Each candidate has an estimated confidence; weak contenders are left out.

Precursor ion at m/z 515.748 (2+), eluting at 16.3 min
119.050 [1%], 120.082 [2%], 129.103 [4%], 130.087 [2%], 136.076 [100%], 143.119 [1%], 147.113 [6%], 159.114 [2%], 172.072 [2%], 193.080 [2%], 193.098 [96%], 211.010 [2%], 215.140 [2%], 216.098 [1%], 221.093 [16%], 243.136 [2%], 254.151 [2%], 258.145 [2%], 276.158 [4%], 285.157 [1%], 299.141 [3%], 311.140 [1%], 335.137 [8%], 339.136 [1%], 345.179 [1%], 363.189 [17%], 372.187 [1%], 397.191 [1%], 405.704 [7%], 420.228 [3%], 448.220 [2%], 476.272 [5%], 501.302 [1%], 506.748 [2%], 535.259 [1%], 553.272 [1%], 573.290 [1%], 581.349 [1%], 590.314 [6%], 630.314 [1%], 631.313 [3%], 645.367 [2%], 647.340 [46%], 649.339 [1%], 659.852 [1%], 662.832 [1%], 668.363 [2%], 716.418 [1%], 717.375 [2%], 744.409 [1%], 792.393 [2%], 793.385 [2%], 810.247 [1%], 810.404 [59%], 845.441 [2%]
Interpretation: GYYGNISEK
Estimated probability: 0.99
Modified residues: none
Elemental formula: C46H67N11O16
Calculated mass: 1029.4767 Da
Share of listed intensity explained: 89%
Bonds covered: 7 of 8
Observed mass: 1029.481 Da
Annotated peaks: 136.076: imm Y, 193.098: a2, 810.404: y7, 647.340: y6, 363.189: y3, 221.093: b2, 335.137: YGN internal, 405.704: y7²⁺, 590.314: y5, 147.113: y1, 476.272: y4, 129.103: y1-H2O, 276.158: y2, 793.385: y7-NH3, 258.145: y2-H2O, 792.393: y7-H2O, 172.072: GN internal, 448.220: YGNI internal, 506.748: prec-H2O²⁺, 130.087: y1-NH3, 285.157: GNI internal, 372.187: GNIS internal, 630.314: y6-NH3, 345.179: y3-H2O, 573.290: y5-NH3, 397.191: y7-NH3²⁺

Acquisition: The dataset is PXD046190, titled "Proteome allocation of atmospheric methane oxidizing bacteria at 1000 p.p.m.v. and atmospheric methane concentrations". Species listed for the study: Methylocystis rosea SV97 and Methylocapsa palsarum. Recorded for this sample: strain: MG08; material: cells from filter culture. Protein cleavage by trypsin. Run on Orbitrap Exploris 480, fragmented with HCD.